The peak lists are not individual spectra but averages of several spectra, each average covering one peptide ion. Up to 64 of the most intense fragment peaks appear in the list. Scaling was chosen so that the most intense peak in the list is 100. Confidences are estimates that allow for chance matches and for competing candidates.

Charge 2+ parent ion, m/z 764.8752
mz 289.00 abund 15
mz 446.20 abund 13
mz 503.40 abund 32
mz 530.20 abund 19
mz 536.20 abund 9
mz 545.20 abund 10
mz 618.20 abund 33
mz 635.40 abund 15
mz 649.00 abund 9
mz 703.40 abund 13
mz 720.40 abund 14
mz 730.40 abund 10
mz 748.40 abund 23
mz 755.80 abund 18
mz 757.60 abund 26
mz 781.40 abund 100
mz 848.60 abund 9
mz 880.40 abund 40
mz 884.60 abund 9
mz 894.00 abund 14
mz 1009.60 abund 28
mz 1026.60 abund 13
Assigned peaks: 446.20 [y4] | 503.40 [y5 +G] | 618.20 [y6 +D] | 781.40 [y7 +Y] | 880.40 [y8 +V] | 1009.60 [y9 +E] | 748.40 [b6] | 1026.60 [b8 +YD] | 730.40 [b6-18] | 720.40 [a6] | 755.80 [prec-18^2]
ID: IGYWEVYDGSAIR [confident]
Molecular formula: C71H101N17O21
Monoisotopic mass: 1527.7358 Da
Share of listed intensity explained: 68%

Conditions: Origin (species): Danio rerio. Acquired with CID fragmentation. Fragment tolerance: 0.5 m/z.